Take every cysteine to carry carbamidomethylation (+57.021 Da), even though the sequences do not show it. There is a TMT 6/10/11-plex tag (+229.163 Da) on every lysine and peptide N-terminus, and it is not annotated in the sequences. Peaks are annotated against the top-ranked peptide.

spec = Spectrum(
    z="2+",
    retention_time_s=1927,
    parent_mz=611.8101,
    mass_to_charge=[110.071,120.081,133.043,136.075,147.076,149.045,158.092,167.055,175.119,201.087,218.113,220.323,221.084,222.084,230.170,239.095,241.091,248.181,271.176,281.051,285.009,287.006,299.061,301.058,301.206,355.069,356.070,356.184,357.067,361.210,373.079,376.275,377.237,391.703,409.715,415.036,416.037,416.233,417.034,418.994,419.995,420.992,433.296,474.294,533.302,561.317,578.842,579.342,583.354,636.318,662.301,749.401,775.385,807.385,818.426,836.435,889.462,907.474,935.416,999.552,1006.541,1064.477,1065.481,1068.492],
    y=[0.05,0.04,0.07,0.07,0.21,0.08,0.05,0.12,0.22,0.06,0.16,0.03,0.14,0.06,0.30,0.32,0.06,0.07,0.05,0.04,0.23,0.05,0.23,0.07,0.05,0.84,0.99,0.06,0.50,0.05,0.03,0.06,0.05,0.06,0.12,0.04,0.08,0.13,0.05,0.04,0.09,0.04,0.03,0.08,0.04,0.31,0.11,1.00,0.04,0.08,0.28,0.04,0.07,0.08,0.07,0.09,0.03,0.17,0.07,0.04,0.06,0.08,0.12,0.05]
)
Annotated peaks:
ion	m/z
y1 +R	175.119
y4 +LCL	561.317
y6 +MD	807.385
b1 +A	301.206
b2 +D	416.233
b4 +MD	662.301
b5 +L	775.385
b6 +C	935.416
y1-17	158.092
y2-17	271.176
C(cam) immonium	133.043
intact tag	230.170
Likeliest peptide: ADMDLCLR
Posterior probability: 90%
Mods: only the fixed ones | Calculated mass: 1221.6049 Da | Precursor error: +0.6 ppm | Explained intensity: 19% | Residues whose order the peaks leave open: M3-D4

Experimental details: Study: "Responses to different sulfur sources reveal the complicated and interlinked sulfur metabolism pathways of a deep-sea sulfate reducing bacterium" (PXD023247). Source species: Oceanidesulfovibrio marinus. Conditions of this sample: run type: fraction series; strain: CS1; material: cells. The sample was digested using trypsin. Note that the data were acquired on Q Exactive Plus with HCD fragmentation.